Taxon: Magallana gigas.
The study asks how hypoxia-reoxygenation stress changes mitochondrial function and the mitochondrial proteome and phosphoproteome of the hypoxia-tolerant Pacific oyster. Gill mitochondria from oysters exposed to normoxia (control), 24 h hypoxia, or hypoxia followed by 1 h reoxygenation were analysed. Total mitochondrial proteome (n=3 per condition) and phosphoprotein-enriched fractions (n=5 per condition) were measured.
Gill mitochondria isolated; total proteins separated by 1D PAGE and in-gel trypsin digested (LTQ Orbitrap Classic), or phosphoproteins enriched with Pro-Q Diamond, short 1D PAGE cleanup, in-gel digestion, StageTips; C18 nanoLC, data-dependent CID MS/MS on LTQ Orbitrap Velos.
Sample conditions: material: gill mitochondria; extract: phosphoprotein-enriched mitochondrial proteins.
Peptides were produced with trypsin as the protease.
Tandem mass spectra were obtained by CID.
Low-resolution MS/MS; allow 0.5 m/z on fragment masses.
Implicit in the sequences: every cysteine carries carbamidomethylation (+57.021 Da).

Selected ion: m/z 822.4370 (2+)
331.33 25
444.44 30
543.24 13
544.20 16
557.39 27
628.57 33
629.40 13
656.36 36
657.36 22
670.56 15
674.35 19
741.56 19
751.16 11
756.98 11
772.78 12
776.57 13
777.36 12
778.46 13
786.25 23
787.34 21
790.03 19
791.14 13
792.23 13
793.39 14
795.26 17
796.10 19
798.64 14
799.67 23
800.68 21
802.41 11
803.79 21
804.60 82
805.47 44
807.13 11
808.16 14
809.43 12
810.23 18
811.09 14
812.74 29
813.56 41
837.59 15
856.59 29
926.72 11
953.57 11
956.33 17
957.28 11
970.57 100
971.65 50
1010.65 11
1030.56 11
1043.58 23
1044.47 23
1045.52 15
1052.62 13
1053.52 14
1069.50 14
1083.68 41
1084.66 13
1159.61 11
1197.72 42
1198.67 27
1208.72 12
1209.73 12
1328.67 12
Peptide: EGEMNLNDALLLAIK (99%)
Precursor error: -0.3 ppm; Matched intensity: 44%; Backbone bonds with an ion: 10 of 14; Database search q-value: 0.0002; Precursor neutral mass: 1642.859 Da; Order not fixed by the main ion series: E1-E3, A13-K15
Ions assigned: 331.33: y3+ | 444.44: y4+ | 543.24: b5-H2O+ | 544.20: b5-NH3+ | 557.39: y5+ | 656.36: b6-H2O+ | 670.56: y6+ | 674.35: b6+ | 741.56: y7+ | 813.56: prec-H2O++ | 856.59: y8+ | 953.57: y9-NH3+ | 956.33: b9-H2O+ | 957.28: b9-H2O+ M+1 | 970.57: y9+ | 971.65: y9+ M+1 | 1069.50: b10-H2O+ | 1083.68: y10+ | 1084.66: y10+ M+1 | 1197.72: y11+ | 1198.67: y11+ M+1 | 1328.67: y12+